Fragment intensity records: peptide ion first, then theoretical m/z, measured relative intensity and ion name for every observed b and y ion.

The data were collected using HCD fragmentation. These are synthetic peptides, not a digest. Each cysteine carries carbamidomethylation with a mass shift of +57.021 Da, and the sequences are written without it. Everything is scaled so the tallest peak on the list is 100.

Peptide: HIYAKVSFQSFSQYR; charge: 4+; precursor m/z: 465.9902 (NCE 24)
175.119	6 y1
251.150	12 b2
277.140	7 y4 2+
338.182	20 y2
350.674	4 y5 2+
356.711	3 b6 2+
358.863	1 b9 3+
400.227	4 b7 2+
414.214	2 b3
465.907	17 b12 3+
466.241	88 y3
473.761	15 b8 2+
485.251	4 b4
537.790	12 b9 2+
553.273	100 y4
581.306	24 b10 2+
613.346	4 b5
698.356	1 b12 2+
700.341	16 y5
787.373	18 y6
799.446	3 b7

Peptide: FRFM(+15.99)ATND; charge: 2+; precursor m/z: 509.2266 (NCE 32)
134.045	35 y1
248.088	65 y2
299.644	39 b4 2+
304.177	38 b2
335.163	10 b5 2+
385.686	20 b6 2+
451.245	25 b3
598.281	100 b4
669.318	95 b5
770.365	56 b6
884.408	20 b7

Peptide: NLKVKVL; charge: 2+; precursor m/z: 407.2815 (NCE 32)
132.102	85 y1
228.134	37 b2
231.170	30 y2
293.718	18 y5 2+
341.734	17 b6 2+
350.260	24 y6 2+
356.229	14 b3
359.265	52 y3
455.298	47 b4
458.334	38 y4
583.393	19 b5
586.429	100 y5
682.461	13 b6
699.513	19 y6

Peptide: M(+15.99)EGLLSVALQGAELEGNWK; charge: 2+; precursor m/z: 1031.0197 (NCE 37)
147.113	5 y1
277.085	87 b2
333.192	21 y2
334.107	100 b3
447.191	28 b4
504.257	42 y4
560.275	5 b5
633.299	27 y5
746.383	23 y6
875.426	9 y7
946.463	6 y8
1003.484	27 y9
1131.543	7 y10
1244.627	10 y11
1315.664	16 y12
1414.733	4 y13
1501.765	9 y14
1614.849	3 y15

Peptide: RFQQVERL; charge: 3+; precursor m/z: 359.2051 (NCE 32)
132.102	20 y1
288.203	47 y2
304.177	89 b2
417.246	100 y3
432.235	55 b3
516.314	32 y4
560.294	16 b4
644.373	16 y5

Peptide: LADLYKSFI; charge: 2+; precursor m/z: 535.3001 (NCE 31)
132.102	29 y1
185.128	83 b2
279.170	8 y2
300.155	100 b3
366.202	4 y3
385.726	2 y6 2+
413.239	6 b4
494.297	55 y4
576.303	6 b5
657.361	55 y5
770.445	24 y6
791.430	14 b7
885.472	65 y7
938.498	10 b8
956.509	39 y8

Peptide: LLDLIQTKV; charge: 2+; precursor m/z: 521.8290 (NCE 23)
118.086	3 y1
227.175	42 b2
246.181	4 y2
342.202	22 b3
347.229	7 y3
455.286	13 b4
463.289	7 b8 2+
465.287	3 y8 2+
475.287	13 y4
568.370	8 b5
588.372	19 y5
696.429	4 b6
701.456	13 y6
797.477	5 b7
816.483	100 y7
925.572	3 b8
929.567	12 y8

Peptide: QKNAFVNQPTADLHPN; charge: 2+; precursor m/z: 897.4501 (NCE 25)
230.114	86 y2
257.161	7 b2
367.172	21 y3
371.204	14 b3
442.241	7 b4
480.257	43 y4
589.309	14 b5
595.283	14 y5
666.321	7 y6
688.378	14 b6
782.897	57 b14 2+
802.421	7 b7
833.421	7 y15 2+
864.421	100 y8
930.479	21 b8
992.480	7 y9
1106.522	57 y10
1205.591	36 y11
1314.644	14 b12
1352.659	21 y12
1423.696	7 y13
1537.739	21 y14
1564.787	14 b14